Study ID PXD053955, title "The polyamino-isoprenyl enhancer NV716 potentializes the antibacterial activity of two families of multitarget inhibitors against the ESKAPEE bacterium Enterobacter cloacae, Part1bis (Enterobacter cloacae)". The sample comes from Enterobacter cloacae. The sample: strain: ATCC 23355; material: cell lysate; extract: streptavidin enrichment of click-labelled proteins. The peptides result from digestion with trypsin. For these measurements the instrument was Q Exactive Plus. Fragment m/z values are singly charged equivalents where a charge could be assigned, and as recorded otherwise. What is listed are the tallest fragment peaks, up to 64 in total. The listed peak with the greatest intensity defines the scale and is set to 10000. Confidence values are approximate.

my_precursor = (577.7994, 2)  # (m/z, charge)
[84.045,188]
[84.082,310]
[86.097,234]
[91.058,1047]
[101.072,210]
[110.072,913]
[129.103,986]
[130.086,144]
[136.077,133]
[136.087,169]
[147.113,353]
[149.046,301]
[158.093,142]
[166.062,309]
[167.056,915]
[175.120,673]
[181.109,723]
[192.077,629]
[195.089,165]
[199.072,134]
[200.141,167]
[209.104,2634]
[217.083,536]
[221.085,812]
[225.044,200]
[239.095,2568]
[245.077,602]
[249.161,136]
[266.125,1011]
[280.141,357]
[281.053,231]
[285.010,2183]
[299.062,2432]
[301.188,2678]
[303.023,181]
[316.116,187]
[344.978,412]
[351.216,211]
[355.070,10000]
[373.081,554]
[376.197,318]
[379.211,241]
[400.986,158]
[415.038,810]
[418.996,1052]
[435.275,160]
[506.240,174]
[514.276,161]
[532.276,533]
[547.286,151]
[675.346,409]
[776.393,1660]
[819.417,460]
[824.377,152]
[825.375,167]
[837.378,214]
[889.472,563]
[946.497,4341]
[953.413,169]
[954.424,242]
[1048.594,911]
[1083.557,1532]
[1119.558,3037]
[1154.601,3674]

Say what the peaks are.
- 175.120: y1
- 376.197: y3
- 675.346: y6
- 776.393: y7
- 889.472: y8
- 946.497: y9
- 1083.557: y10
- 209.104: b2
- 266.125: b3
- 379.211: b4
- 158.093: y1-17
- 181.109: a2
- 351.216: a4
- 1154.601: parent
- 84.045: immonium E-18
- 86.097: immonium L/I
- 110.072: immonium H

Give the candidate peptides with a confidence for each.
AHGITVAENSR [near certain, 99%]

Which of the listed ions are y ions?
y1, y3, y6, y7, y8, y9 and y10.

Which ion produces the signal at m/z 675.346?
m/z 675.346 represents y6, namely the last 6 residues (VAENSR), charge 1+.

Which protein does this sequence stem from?
2-dehydropantoate 2-reductase (panE, A0A7H8UNF6), residues 270 to 280 (shared; other genes: 1).

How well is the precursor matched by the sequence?
Calculated m/z: 577.7993; error: +0.2 ppm.